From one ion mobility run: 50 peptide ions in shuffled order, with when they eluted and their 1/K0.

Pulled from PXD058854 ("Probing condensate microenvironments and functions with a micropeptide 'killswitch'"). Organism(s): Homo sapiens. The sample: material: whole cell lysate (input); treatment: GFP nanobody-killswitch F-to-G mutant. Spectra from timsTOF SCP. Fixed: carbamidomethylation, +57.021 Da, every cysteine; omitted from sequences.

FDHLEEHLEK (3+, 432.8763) RT 19.1 min; 1/K0 = 0.725
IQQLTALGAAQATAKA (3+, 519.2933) RT 33.2 min; 1/K0 = 0.833
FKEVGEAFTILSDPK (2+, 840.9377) RT 41.3 min; 1/K0 = 1.117
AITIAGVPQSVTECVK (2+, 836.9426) RT 39.3 min; 1/K0 = 1.084
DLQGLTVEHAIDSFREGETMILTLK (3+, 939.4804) RT 61.9 min; 1/K0 = 1.082
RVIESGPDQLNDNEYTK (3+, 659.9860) RT 22.0 min; 1/K0 = 0.869
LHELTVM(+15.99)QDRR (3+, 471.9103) RT 19.6 min; 1/K0 = 0.754
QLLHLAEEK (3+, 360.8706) RT 23.6 min; 1/K0 = 0.743
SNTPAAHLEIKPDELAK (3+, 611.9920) RT 28.9 min; 1/K0 = 0.872
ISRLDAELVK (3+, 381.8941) RT 25.6 min; 1/K0 = 0.732
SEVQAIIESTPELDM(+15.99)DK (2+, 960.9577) RT 40.8 min; 1/K0 = 1.138
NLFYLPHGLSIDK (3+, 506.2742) RT 45.0 min; 1/K0 = 0.830
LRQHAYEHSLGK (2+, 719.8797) RT 11.3 min; 1/K0 = 1.006
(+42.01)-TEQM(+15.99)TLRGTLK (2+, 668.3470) RT 30.0 min; 1/K0 = 0.984
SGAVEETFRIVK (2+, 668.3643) RT 30.1 min; 1/K0 = 0.975
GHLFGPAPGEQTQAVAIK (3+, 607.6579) RT 31.0 min; 1/K0 = 0.879
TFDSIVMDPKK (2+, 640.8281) RT 28.7 min; 1/K0 = 0.963
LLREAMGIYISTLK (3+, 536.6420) RT 43.6 min; 1/K0 = 0.821
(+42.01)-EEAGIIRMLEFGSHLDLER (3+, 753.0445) RT 62.9 min; 1/K0 = 1.021
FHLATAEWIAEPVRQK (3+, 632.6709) RT 37.9 min; 1/K0 = 0.929
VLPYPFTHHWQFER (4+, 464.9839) RT 40.3 min; 1/K0 = 0.786
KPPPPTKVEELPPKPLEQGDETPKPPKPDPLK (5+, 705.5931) RT 27.8 min; 1/K0 = 1.005
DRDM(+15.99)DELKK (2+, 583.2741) RT 12.0 min; 1/K0 = 0.898
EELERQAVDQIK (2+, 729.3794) RT 21.7 min; 1/K0 = 1.019
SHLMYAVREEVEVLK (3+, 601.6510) RT 36.2 min; 1/K0 = 0.891
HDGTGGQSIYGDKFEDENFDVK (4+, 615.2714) RT 31.0 min; 1/K0 = 0.894
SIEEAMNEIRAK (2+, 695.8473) RT 30.0 min; 1/K0 = 1.023
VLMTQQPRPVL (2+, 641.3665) RT 34.6 min; 1/K0 = 0.936
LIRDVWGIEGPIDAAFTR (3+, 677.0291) RT 51.5 min; 1/K0 = 0.870
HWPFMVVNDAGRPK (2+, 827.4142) RT 35.2 min; 1/K0 = 1.149
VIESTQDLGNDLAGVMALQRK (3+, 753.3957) RT 45.3 min; 1/K0 = 1.010
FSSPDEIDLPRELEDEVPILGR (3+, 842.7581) RT 56.4 min; 1/K0 = 0.947
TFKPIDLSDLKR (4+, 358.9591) RT 34.2 min; 1/K0 = 0.712
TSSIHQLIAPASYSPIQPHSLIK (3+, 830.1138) RT 40.7 min; 1/K0 = 1.038
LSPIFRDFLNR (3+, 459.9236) RT 44.6 min; 1/K0 = 0.734
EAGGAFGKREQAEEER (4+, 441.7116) RT 11.9 min; 1/K0 = 0.819
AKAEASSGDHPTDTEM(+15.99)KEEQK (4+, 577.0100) RT 11.1 min; 1/K0 = 0.883
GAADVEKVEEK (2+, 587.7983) RT 12.9 min; 1/K0 = 0.929
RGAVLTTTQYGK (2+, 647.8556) RT 16.4 min; 1/K0 = 0.960
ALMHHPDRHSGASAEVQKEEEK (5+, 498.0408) RT 11.4 min; 1/K0 = 0.849
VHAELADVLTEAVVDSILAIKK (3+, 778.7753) RT 63.4 min; 1/K0 = 1.050
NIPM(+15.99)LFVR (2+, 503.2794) RT 45.3 min; 1/K0 = 0.829
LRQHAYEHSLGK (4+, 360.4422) RT 11.3 min; 1/K0 = 0.734
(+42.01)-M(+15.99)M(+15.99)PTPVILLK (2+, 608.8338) RT 45.1 min; 1/K0 = 0.987
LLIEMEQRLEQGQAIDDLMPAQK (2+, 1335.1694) RT 49.4 min; 1/K0 = 1.412
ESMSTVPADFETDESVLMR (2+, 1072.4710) RT 45.1 min; 1/K0 = 1.200
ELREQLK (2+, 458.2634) RT 12.9 min; 1/K0 = 0.819
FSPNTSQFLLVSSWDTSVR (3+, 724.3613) RT 53.6 min; 1/K0 = 0.962
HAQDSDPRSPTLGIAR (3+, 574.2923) RT 19.5 min; 1/K0 = 0.855
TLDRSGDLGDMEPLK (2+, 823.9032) RT 30.8 min; 1/K0 = 1.060